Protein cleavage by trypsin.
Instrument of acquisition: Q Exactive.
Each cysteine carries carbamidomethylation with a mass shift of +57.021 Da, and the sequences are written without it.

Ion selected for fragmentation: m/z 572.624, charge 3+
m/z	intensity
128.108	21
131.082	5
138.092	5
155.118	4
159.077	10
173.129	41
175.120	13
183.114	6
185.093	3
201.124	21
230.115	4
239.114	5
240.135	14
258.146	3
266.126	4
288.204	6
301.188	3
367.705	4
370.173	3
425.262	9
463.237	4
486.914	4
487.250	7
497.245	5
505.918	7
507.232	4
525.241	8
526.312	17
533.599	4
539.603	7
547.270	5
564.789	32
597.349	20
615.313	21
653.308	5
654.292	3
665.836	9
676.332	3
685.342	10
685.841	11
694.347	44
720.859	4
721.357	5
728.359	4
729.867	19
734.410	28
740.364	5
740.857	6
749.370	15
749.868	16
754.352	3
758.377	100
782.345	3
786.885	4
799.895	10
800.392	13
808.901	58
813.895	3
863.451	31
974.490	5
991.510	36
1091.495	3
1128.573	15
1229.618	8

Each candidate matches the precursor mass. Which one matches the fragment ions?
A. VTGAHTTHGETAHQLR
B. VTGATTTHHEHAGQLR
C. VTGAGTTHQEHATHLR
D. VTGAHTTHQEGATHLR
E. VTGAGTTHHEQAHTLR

Answer: C

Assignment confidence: 0.99
Fragment annotation: 131.082 [internal TG-CO], 159.077 [internal TG], 173.129 [a2], 175.120 [y1], 183.114 [b2-H2O], 201.124 [b2], 230.115 [internal TGA], 239.114 [internal TH], 240.135 [b3-H2O], 258.146 [b3], 266.126 [internal HQ], 288.204 [y2], 367.705 [y6 2+], 425.262 [y3], 486.914 [y13 3+], 487.250 [b6], 505.918 [y14 3+], 526.312 [y4], 539.603 [y15 3+], 564.789 [y9 2+], 597.349 [y5], 615.313 [y10 2+], 665.836 [y11 2+], 685.342 [y12-H2O 2+], 685.841 [y12-NH3 2+], 694.347 [y12 2+], 720.859 [y13-H2O 2+], 721.357 [y13-NH3 2+], 729.867 [y13 2+], 734.410 [y6], 749.370 [y14-H2O 2+], 749.868 [y14-NH3 2+], 758.377 [y14 2+], 799.895 [y15-H2O 2+], 800.392 [y15-NH3 2+], 808.901 [y15 2+], 863.451 [y7], 974.490 [y8-NH3], 991.510 [y8], 1128.573 [y9], 1229.618 [y10]